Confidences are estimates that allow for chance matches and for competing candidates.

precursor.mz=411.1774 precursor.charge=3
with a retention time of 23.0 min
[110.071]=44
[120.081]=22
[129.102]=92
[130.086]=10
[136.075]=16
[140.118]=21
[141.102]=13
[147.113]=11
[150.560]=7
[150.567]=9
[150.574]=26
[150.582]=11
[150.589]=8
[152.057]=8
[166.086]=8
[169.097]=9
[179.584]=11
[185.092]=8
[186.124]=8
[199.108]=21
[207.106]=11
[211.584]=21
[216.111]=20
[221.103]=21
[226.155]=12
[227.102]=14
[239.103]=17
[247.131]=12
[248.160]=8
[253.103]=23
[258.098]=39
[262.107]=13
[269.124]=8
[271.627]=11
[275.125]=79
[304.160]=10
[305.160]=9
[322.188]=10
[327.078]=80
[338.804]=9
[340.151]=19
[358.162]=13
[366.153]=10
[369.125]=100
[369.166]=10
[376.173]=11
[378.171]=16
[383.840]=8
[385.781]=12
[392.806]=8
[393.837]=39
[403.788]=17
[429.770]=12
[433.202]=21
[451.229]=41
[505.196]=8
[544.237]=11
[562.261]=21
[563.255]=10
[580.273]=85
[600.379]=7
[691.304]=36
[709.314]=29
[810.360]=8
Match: HHM[Oxidation]TEEERF
Reliability: very high
Lower-ranked matches: none
Molecular formula: C51H74N16O18S | Theoretical neutral mass: 1230.5088 Da | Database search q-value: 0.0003 | Source protein: Protein ITPRID2 (ITPRID2, P28290)
Labelled peaks:
[110.071]=44 immonium H
[120.081]=22 immonium F
[129.102]=92 unassigned
[130.086]=10 unassigned
[136.075]=16 unassigned
[140.118]=21 unassigned
[141.102]=13 unassigned
[147.113]=11 unassigned
[150.560]=7 unassigned
[150.567]=9 unassigned
[150.574]=26 unassigned
[150.582]=11 unassigned
[150.589]=8 unassigned
[152.057]=8 unassigned
[166.086]=8 y1
[169.097]=9 unassigned
[179.584]=11 unassigned
[185.092]=8 unassigned
[186.124]=8 unassigned
[199.108]=21 unassigned
[207.106]=11 unassigned
[211.584]=21 b3^2+
[216.111]=20 unassigned
[221.103]=21 unassigned
[226.155]=12 unassigned
[227.102]=14 unassigned
[239.103]=17 unassigned
[247.131]=12 a2
[248.160]=8 unassigned
[253.103]=23 b4-H2O^2+
[258.098]=39 unassigned
[262.107]=13 b4^2+
[269.124]=8 unassigned
[271.627]=11 unassigned
[275.125]=79 b2
[304.160]=10 unassigned
[305.160]=9 y2-NH3
[322.188]=10 y2
[327.078]=80 unassigned
[338.804]=9 unassigned
[340.151]=19 unassigned
[358.162]=13 b3-CH4SO
[366.153]=10 unassigned
[369.125]=100 unassigned
[369.166]=10 unassigned
[376.173]=11 unassigned
[378.171]=16 unassigned
[383.840]=8 unassigned
[385.781]=12 unassigned
[392.806]=8 unassigned
[393.837]=39 unassigned
[403.788]=17 unassigned
[429.770]=12 unassigned
[433.202]=21 unassigned
[451.229]=41 y3
[505.196]=8 b4-H2O
[544.237]=11 internal-EEER
[562.261]=21 y4-H2O
[563.255]=10 unassigned
[580.273]=85 y4
[600.379]=7 unassigned
[691.304]=36 y5-H2O
[709.314]=29 y5
[810.360]=8 y6

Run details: Sample species: Homo sapiens. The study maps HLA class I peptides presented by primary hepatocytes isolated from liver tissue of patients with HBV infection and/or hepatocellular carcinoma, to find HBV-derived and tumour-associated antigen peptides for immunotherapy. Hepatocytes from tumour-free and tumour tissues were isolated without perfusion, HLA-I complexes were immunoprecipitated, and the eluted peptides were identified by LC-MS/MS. Experimental condition: extract: HLA-I bound peptides (immunoprecipitation). Undigested sample; no protease applied. Run on Orbitrap Fusion Lumos, fragmented with HCD.